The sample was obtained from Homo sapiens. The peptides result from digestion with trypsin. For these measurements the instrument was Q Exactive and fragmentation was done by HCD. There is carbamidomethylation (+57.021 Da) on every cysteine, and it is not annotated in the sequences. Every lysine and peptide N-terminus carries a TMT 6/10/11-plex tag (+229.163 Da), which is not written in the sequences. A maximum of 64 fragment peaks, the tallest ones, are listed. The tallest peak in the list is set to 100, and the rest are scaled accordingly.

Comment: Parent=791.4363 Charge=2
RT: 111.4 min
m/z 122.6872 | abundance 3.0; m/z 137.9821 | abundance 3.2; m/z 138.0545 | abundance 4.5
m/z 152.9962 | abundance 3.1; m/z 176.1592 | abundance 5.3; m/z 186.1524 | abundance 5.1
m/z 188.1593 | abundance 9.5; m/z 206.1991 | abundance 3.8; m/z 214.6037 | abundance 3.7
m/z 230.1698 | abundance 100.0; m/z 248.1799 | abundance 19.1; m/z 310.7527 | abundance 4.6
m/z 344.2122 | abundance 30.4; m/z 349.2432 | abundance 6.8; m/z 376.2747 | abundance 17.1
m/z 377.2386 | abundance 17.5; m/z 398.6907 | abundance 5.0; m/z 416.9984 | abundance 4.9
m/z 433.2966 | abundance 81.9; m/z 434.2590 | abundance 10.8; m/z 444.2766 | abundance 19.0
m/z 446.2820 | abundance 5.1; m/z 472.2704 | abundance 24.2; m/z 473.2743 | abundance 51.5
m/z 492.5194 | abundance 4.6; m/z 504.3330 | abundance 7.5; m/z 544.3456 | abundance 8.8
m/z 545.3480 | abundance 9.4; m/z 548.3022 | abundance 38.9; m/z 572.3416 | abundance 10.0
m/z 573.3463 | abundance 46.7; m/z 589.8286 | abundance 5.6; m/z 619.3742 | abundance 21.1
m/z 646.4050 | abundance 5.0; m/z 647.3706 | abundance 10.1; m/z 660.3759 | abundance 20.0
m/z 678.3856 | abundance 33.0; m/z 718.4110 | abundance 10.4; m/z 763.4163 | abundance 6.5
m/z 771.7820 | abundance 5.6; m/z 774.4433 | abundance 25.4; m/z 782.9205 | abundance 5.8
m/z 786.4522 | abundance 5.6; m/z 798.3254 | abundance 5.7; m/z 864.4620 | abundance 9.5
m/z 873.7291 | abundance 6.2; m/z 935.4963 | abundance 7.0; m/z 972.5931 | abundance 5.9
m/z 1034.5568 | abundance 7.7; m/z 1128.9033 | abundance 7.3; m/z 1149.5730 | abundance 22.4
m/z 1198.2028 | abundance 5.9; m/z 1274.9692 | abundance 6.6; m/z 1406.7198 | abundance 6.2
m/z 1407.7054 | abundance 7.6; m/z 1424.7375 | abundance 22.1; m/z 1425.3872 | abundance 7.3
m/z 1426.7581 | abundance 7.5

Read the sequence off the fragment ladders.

For precursor m/z 791.4363 and charge 2+: neutral mass 1580.858 Da.

Beginning at water plus a proton (19.018), read the y ions from the C-terminus:
y1 376.2747: +357.2569 = K(+229.16)
y2 433.2966: +57.0219 = G
y ion 763.4163: +330.1197 = a stretch that the mass alone does not identify
y ion 864.4620: +101.0457 = T
y ion 935.4963: +71.0343 = A
From the final y ion to the whole peptide (MH+): 646.37 = a stretch that the mass alone does not identify

b series, reading in from the N-terminus, initial value a proton (1.007):
b1 377.2386: +376.2313 = F with the terminal +229.16
b2 434.2590: +57.0204 = G
b3 548.3022: +114.0432 = N
b4 647.3706: +99.0684 = V
b5 718.4110: +71.0404 = A
b ion 1149.5730: +431.1620 = a stretch that the mass alone does not identify
Delta mass, final b ion to full peptide (MH+ minus water): 414.28 = a gap that could be G + K(+229.16)

That gives FGNVAT(330.1197 Da)GK; these steps do not settle the rest.

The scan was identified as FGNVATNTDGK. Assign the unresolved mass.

330.1197 Da is NTD, whose residues add up to 330.118.
Its calculated mass is 1580.856 Da, and the precursor gives 1580.858.

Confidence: confident, 99%
What each peak is: 230.1698: whole tag, 349.2432: a1, 376.2747: y1, 377.2386: b1, 433.2966: y2, 434.2590: b2, 548.3022: b3, 619.3742: a4, 647.3706: b4, 718.4110: b5, 763.4163: y5, 782.9205: prec-NH3++, 864.4620: y6, 935.4963: y7, 1149.5730: b9